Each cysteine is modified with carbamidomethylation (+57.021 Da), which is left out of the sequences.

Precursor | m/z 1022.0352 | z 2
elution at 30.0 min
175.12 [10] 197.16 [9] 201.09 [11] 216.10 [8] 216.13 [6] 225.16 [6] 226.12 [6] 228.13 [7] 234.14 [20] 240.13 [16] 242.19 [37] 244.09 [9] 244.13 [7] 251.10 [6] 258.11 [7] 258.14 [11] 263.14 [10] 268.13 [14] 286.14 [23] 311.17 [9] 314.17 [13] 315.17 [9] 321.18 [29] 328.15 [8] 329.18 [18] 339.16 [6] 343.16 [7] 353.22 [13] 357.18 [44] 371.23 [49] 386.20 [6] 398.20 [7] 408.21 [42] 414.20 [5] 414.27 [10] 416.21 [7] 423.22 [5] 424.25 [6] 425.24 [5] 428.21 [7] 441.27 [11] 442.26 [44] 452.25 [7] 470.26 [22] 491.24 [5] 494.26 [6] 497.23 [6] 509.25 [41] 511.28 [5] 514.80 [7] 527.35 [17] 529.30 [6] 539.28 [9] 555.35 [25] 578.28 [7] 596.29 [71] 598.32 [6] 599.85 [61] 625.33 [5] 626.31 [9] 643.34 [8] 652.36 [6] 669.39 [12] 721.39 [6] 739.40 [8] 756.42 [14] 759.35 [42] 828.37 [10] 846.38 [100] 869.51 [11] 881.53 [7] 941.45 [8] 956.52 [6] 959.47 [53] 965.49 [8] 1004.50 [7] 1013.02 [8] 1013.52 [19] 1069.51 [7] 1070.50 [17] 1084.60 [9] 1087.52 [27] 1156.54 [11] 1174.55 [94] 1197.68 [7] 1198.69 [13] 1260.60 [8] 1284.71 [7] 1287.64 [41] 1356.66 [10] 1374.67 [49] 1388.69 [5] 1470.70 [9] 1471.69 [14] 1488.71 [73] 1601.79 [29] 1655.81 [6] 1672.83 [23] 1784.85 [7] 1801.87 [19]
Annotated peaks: 234.14 -> y2 | 321.18 -> y3 | 408.21 -> y4 | 509.25 -> y5 | 596.29 -> y6 | 759.35 -> y7 | 846.38 -> y8 | 959.47 -> y9 | 1087.52 -> y10 | 1174.55 -> y11 | 1287.64 -> y12 | 1374.67 -> y13 | 1488.71 -> y14 | 1601.79 -> y15 | 1672.83 -> y16 | 1801.87 -> y17 | 965.49 -> y18 2+ | 242.19 -> b2 | 371.23 -> b3 | 442.26 -> b4 | 555.35 -> b5 | 669.39 -> b6 | 756.42 -> b7 | 869.51 -> b8 | 1084.60 -> b10 | 1197.68 -> b11 | 1284.71 -> b12 | 216.13 -> y2-H2O | 491.24 -> y5-H2O | 578.28 -> y6-H2O | 828.37 -> y8-H2O | 941.45 -> y9-H2O | 1069.51 -> y10-H2O | 1070.50 -> y10-NH3 | 1156.54 -> y11-H2O | 1356.66 -> y13-H2O | 1470.70 -> y14-H2O | 1471.69 -> y14-NH3 | 1655.81 -> y16-NH3 | 1784.85 -> y17-NH3 | 225.16 -> b2-NH3 | 353.22 -> b3-H2O | 424.25 -> b4-H2O | 425.24 -> b4-NH3 | 652.36 -> b6-NH3 | 739.40 -> b7-NH3 | 470.26 -> b9-NH3 2+ | 414.27 -> a4 | 527.35 -> a5 | 1013.02 -> prec-H2O 2+ | 1013.52 -> prec-NH3 2+ | 201.09 -> int(EA) | 216.10 -> int(SQ) | 228.13 -> int(LN) | 240.13 -> int(KE-H2O) | 251.10 -> int(SY) | 258.14 -> int(KE) | 311.17 -> int(KEA-H2O) | 314.17 -> int(EAL) | 315.17 -> int(LNS) | 329.18 -> int(KEA) | 386.20 -> int(ALNS) | 416.21 -> int(SLSQ) | 428.21 -> int(EALN)
Sequences that fit:
* LKEALNSLSQLSYSTSSSK (prob. 99%)
PTMs: none; Molecular formula: C87H147N23O33; Precursor error: +1.3 ppm; Bonds covered: 17 of 18; Taxon: Homo sapiens; Neutral mass: 2042.056 Da

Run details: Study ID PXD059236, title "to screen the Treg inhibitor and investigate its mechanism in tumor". Source species: Homo sapiens. The study repurposes the cardiac glycoside Lanatoside C (Lac) as an inhibitor of the FOXP3/RUNX1 complex in regulatory T cells. Lac causes proteasomal degradation of RUNX1. To find the E3 ligase responsible, HEK293T cells expressing tagged RUNX1 were treated with MG132 and Lac, and RUNX1 immunoprecipitates (with IgG control) were analysed by IP-MS in three biological replicates. Sample details: strain: HEK293T expressing RUNX1-Clu-Myc; genotype: overexpression of RUNX1-Clu-Myc; treatment: MG132 then Lanatoside C; dose: MG132 5 µM; time: MG132 1 h, then Lanatoside C 6 h. Enzymatic digestion was performed using trypsin. The instrument was Orbitrap Fusion Lumos, and the fragmentation method was HCD.